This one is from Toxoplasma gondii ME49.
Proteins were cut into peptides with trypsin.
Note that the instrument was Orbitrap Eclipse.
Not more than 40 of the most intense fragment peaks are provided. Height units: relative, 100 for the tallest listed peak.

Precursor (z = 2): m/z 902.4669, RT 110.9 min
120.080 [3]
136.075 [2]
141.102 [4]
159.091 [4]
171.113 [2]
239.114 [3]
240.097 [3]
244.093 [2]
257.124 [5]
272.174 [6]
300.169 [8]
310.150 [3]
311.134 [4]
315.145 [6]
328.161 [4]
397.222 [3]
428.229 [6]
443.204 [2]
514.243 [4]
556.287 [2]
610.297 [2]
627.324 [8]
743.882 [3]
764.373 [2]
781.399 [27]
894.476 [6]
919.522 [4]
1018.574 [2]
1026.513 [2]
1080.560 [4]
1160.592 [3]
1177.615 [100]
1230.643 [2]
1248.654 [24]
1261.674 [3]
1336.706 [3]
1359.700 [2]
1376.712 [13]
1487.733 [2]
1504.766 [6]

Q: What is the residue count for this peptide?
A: 15 residues long.

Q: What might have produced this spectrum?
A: IWQQAPWLPFGFGTR
Reliability: 99%

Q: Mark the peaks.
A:
781.399,y7
894.476,y8
1080.560,y9
1177.615,y10
1248.654,y11
1376.712,y12
1504.766,y13
300.169,b2
428.229,b3
556.287,b4
627.324,b5
764.373,y7-NH3
1160.592,y10-NH3
1230.643,y11-H2O
1487.733,y13-NH3
743.882,y13-H2O++
610.297,b5-NH3
272.174,a2
257.124,int. QQ
315.145,int. WQ
328.161,int. QQA
397.222,int. PWL
443.204,int. WQQ
514.243,int. WQQA
120.080,imm(F)
159.091,imm(W)

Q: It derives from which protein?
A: Cytochrome p450 superfamily protein (TGME49_315770, S8EQL7), residues 483 to 497.

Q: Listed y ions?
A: y7, y8, y9, y10, y11, y12 and y13.

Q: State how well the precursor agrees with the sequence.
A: The theoretical value, m/z 902.4701, yields a relative error of -3.6 ppm.

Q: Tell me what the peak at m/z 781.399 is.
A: mz=781.399; ion=y7; description=the last 7 residues (PFGFGTR), charge 1+